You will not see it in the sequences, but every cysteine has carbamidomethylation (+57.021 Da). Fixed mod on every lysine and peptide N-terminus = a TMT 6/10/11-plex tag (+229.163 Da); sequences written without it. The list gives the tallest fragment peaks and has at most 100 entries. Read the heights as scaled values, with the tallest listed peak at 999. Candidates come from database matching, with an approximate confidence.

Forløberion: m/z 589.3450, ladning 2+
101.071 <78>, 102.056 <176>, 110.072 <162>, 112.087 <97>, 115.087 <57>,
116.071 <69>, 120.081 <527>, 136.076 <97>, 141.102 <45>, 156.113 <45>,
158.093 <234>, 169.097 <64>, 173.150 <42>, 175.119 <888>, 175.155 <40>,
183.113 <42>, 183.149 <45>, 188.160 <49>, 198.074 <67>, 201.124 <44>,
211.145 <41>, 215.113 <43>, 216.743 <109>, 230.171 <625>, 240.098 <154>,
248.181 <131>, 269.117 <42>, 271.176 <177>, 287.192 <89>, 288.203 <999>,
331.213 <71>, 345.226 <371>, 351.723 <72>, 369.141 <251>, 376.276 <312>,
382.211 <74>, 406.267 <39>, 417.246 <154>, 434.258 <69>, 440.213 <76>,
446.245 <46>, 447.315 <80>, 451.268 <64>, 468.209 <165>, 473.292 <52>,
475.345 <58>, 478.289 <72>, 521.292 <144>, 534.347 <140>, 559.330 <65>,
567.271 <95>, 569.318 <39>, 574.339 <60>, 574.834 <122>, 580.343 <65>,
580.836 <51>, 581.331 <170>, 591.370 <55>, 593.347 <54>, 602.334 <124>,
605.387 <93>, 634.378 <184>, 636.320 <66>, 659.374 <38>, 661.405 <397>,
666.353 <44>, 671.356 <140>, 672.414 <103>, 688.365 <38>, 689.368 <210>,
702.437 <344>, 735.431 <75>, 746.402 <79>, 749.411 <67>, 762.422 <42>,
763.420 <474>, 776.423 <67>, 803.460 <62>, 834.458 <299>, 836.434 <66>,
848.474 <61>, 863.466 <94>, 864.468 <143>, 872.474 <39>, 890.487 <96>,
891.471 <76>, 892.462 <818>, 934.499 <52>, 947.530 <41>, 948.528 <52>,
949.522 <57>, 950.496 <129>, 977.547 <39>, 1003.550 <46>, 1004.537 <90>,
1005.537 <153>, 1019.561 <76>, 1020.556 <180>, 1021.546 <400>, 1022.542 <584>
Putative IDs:
* SEILMSLR (almost certain, 98%)
Elemental formula: C48[13C]4H93N12[15N]O15S
Theoretical neutral mass: 1176.6739 Da
Precursor mass error: +1.3 ppm
Explained intensity: 26%
Bond coverage: 6 of 7
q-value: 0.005
Fragment ions: 102.056 [immonium E], 112.087 [immonium R-NH3], 158.093 [y1-NH3], 175.119 [y1], 230.171 [whole tag], 271.176 [y2-NH3], 288.203 [y2], 446.245 [b2], 559.330 [b3], 580.343 [precursor-H2O++], 580.836 [precursor-NH3++], 602.334 [y5-NH3], 672.414 [b4], 803.460 [b5], 872.474 [b6-H2O], 890.487 [b6]
Likely co-fragmented peptide: GFSLEELR (2+, m/z 590.33): 417.246 [y3], 434.258 [b2], 521.292 [b3], 634.378 [b4], 659.374 [y5], 746.402 [y6], 763.420 [b5], 892.462 [b6]

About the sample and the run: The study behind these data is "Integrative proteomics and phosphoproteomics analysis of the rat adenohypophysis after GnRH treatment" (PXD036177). Organism(s): Rattus norvegicus. The sample: material: adenohypophysis; multiplexed conditions: negative control and GnRH (gonadorelin) treated. Proteolysis: trypsin. Measured on Q Exactive HF (HCD).